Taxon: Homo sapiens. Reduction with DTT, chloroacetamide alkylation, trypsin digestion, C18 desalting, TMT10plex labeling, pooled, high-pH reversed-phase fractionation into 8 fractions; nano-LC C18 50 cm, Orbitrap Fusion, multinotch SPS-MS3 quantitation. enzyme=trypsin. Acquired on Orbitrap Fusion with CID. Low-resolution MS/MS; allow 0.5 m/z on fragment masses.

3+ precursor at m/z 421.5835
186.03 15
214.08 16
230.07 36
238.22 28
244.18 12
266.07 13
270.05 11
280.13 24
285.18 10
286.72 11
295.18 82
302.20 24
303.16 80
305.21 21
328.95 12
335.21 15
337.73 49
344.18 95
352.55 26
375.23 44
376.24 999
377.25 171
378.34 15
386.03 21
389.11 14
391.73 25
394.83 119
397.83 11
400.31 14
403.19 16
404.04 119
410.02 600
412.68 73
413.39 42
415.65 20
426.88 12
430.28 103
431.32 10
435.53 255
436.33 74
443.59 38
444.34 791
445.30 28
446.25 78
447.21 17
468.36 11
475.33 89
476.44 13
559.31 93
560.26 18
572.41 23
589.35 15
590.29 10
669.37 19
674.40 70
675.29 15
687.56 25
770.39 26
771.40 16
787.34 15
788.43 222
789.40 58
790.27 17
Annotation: 376.24 (y1 +K[TMT6plex]) | 475.33 (y2 +V) | 238.22 (y2^2) | 295.18 (y3^2 +N) | 446.25 (b2 +[TMT6plex]-SE) | 559.31 (b3 +I) | 674.40 (b4 +D) | 337.73 (b4^2) | 788.43 (b5 +N) | 394.83 (b5^2) | 444.34 (b6^2 +V) | 572.41 (y3-NH3) | 770.39 (b5-H2O) | 435.53 (b6-H2O^2) | 344.18 (y4-NH3^2 or y4-H2O^2) | 377.25 (y1 isotope) | 447.21 (b2 isotope) | 476.44 (y2 isotope) | 560.26 (b3 isotope) | 675.29 (b4 isotope) | 771.40 (b5-H2O isotope) | 789.40 (b5 isotope)
First choice: [TMT6plex]-SEIDNVK[TMT6plex] (prob. 99%)
PTMs: a TMT 6/10/11-plex tag on the N-terminus and a TMT 6/10/11-plex tag on K7
Chemical formula: C49[13C]8H97N11[15N]2O18
Theoretical neutral mass: 1261.7284 Da
Taxon: Homo sapiens
Order not fixed by the main ion series: S1-E2